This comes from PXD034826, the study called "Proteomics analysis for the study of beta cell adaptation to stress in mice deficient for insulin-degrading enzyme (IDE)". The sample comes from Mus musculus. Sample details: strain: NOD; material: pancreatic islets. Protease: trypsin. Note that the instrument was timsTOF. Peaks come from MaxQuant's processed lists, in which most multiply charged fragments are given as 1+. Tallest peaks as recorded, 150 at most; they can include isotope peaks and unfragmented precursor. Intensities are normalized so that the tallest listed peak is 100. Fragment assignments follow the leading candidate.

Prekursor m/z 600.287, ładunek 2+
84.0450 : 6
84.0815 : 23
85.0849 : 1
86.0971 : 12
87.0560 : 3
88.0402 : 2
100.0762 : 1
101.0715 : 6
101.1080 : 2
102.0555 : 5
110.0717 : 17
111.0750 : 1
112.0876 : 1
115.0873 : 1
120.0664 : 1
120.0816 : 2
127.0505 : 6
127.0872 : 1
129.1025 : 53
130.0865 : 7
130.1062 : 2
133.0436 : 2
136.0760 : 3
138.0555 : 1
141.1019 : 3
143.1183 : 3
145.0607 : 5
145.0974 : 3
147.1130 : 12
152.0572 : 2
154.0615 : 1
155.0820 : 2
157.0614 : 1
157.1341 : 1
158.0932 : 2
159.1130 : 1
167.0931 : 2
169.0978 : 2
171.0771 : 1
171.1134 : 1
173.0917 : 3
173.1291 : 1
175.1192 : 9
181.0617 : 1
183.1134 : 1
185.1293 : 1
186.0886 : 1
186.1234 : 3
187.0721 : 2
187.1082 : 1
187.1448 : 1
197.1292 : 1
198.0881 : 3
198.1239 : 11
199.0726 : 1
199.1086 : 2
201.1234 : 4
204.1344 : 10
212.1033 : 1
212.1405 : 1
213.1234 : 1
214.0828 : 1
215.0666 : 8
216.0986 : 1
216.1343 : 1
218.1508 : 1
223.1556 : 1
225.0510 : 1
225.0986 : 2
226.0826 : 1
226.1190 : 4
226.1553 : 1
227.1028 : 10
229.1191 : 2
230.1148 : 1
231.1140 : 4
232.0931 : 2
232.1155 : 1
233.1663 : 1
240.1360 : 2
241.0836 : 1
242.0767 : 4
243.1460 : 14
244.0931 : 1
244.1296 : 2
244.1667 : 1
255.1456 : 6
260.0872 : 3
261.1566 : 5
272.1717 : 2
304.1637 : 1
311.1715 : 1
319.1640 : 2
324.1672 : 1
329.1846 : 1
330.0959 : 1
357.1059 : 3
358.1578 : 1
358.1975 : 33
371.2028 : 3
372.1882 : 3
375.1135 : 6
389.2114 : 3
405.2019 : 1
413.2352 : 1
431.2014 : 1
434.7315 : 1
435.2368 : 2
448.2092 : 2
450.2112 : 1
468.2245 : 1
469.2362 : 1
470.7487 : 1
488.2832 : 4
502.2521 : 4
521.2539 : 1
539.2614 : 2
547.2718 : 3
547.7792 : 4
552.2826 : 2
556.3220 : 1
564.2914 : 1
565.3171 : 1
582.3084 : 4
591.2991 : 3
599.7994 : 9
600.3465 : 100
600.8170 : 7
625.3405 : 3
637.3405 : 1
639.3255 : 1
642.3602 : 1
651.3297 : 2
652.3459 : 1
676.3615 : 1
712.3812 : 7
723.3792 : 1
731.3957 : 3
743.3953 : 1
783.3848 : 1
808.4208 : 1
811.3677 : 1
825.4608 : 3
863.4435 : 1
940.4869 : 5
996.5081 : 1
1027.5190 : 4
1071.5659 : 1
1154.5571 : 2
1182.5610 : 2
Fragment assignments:
- 147.1130: y1
- 261.1566: y2
- 389.2114: y3
- 488.2832: y4
- 625.3405: y5
- 712.3812: y6
- 825.4608: y7
- 413.2352: y7²⁺
- 940.4869: y8
- 470.7487: y8²⁺
- 1027.5190: y9
- 260.0872: b2
- 375.1135: b3
- 811.3677: b7
- 129.1025: y1-H2O
- 130.0865: y1-NH3
- 243.1460: y2-H2O
- 244.1296: y2-NH3
- 371.2028: y3-H2O
- 372.1882: y3-NH3
- 808.4208: y7-NH3
- 242.0767: b2-H2O
- 357.1059: b3-H2O
- 145.0607: a1
- 232.0931: a2
- 324.1672: int(SHV)
- 84.0450: imm. Q-NH3
- 84.0815: imm. K-NH3
- 86.0971: imm. L/I
- 87.0560: imm. N
- 88.0402: imm. D
- 101.0715: imm. Q
- 101.1080: imm. K
- 110.0717: imm. H
- 85.0849: imm. K-NH3+i
- 111.0750: imm. H+i
- 130.1062: y1-H2O+i
Ranked matches: {"(cam)-DSDLSHVQNK": 0.85, "something unlisted": 0.15}
Modified residues: carbamidomethylation on the N-terminus; Molecular formula: C48H78N16O20; Theoretical neutral mass: 1198.5578 Da; Bond coverage: 9 of 9; Taxon: Mus musculus; Measured neutral mass: 1198.559 Da; Order not fixed by the main ion series: none